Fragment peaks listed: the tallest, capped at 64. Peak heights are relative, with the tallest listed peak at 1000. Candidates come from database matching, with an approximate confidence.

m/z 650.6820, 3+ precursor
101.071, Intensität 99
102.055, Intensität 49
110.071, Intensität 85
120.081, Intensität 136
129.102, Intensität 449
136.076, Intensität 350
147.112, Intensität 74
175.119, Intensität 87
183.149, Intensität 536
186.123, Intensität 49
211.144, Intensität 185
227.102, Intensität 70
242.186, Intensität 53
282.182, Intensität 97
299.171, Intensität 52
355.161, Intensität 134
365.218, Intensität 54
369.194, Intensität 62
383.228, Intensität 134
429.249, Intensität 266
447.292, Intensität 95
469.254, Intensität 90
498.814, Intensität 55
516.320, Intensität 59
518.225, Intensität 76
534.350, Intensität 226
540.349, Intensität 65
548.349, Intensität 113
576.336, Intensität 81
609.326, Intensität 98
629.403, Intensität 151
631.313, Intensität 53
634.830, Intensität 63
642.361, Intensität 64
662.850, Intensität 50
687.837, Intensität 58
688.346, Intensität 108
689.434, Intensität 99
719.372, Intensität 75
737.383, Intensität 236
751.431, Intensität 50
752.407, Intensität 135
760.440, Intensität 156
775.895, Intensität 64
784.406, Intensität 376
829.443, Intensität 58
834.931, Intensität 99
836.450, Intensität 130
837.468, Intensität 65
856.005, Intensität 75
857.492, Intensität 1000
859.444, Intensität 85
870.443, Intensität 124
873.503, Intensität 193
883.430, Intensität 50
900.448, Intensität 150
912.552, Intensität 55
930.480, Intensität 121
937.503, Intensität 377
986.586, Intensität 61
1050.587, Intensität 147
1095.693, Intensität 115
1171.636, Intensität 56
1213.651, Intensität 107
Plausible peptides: {"PIATPEQYITM[Oxidation]LETAKK": 0.99}
Molecular formula: C87H144N20O28S
Mass error: +3.2 ppm
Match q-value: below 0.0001
Protein's organism: Akkermansia muciniphila
Order taken from the database: P1-I2, P5-E6, M11-L12, T14-K16
Peak labels: 101.071 -> Imm-Q, 102.055 -> Imm-E, 129.102 -> y(1)-H2O+, 136.076 -> Imm-Y, 147.112 -> y(1)+, 183.149 -> a(2)+, 211.144 -> b(2)+, 227.102 -> internal-PE, 282.182 -> b(3)+, 355.161 -> internal-PEQ, 365.218 -> b(4)-H2O+, 383.228 -> b(4)+, 447.292 -> y(4)+, 469.254 -> y(8)++, 518.225 -> internal-PEQY, 576.336 -> y(5)+, 609.326 -> b(6)+, 631.313 -> internal-PEQYI, 662.850 -> y(11)-NH3++, 719.372 -> b(7)-H2O+, 737.383 -> b(7)+, 752.407 -> y(13)-CH4SO++, 775.895 -> y(13)-NH3++, 784.406 -> y(13)++, 834.931 -> y(14)++, 836.450 -> y(7)+, 870.443 -> y(15)++, 873.503 -> y(8)-CH4SO+, 900.448 -> b(8)+, 937.503 -> y(8)+, 986.586 -> y(9)-CH4SO+, 1050.587 -> y(9)+, 1213.651 -> y(10)+
Probably mixed in: KIGQLKLTNVPMLEVLR (3+), giving 175.119 -> y(1)+, 242.186 -> b(2)+, 540.349 -> b(5)+, 629.403 -> y(5)+, 760.440 -> y(6)+, 857.492 -> y(7)+, 1095.693 -> b(10)+

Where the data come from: The origin of the sample is Akkermansia muciniphila ATCC BAA-835. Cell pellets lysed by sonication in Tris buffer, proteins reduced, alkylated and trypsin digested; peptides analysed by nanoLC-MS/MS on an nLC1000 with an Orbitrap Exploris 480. Sample details: strain: MucT (ATCC BAA-835); material: cells; medium: basal medium; treatment: vehicle control; time: 21 h. Proteins were digested with trypsin. Spectra were recorded on Orbitrap Exploris 480 using HCD fragmentation.